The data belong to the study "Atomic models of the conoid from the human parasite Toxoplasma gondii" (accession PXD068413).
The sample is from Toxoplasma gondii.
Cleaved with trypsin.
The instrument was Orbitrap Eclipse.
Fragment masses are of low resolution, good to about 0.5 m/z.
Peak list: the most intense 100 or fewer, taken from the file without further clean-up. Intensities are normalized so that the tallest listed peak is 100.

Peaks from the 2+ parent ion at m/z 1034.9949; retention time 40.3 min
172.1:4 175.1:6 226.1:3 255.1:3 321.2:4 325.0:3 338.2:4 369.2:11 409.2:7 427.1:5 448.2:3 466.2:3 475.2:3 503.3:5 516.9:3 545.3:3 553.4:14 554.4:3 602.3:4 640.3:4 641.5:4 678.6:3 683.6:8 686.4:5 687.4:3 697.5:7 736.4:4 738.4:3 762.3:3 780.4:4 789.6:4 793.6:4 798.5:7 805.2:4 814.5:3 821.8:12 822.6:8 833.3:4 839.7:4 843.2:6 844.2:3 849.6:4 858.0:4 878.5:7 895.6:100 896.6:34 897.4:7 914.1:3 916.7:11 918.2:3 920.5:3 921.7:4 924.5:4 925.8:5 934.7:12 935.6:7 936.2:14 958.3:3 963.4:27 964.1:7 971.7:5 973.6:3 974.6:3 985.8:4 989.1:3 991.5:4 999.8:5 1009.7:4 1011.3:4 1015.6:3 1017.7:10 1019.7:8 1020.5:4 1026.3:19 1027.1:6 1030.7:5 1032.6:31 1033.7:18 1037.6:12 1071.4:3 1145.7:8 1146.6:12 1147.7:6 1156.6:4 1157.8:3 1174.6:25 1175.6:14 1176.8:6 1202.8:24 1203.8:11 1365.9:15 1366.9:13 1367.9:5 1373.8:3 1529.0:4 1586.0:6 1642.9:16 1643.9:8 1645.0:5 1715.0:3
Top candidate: SGGPGAGGYYGLHPTGSPSPPR
Confidence: very strong
Theoretical neutral mass: 2067.9763 Da
Explained intensity: 65%
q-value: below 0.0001
Source protein: RNA recognition motif-containing protein (TGME49_217540, A0A125YG07)
Organism: Toxoplasma gondii
Measured neutral mass: 2067.975 Da
Fragment assignments:
m/z 175.1: y1
m/z 369.2: y3
m/z 553.4: y5
m/z 640.3: y6
m/z 697.5: y7
m/z 798.5: y8
m/z 895.6: y9
m/z 1032.6: y10
m/z 1145.7: y11
m/z 1202.8: y12
m/z 1365.9: y13
m/z 683.6: y13^2
m/z 1529.0: y14
m/z 793.6: y15^2
m/z 1642.9: y16
m/z 821.8: y16^2
m/z 934.7: y19^2
m/z 963.4: y20^2
m/z 991.5: y21^2
m/z 924.5: b11
m/z 1037.6: b12
m/z 1174.6: b13
m/z 878.5: y9-NH3
m/z 1015.6: y10-NH3
m/z 338.2: b5-H2O
m/z 409.2: b6-H2O
m/z 686.4: b9-H2O
m/z 1156.6: b13-H2O
m/z 1146.6: a13
m/z 1026.3: precursor-H2O^2
m/z 554.4: y5 isotope
m/z 687.4: b9-H2O isotope
m/z 896.6: y9 isotope
m/z 1033.7: y10 isotope
m/z 1175.6: b13 isotope
m/z 1203.8: y12 isotope
m/z 1366.9: y13 isotope
m/z 1643.9: y16 isotope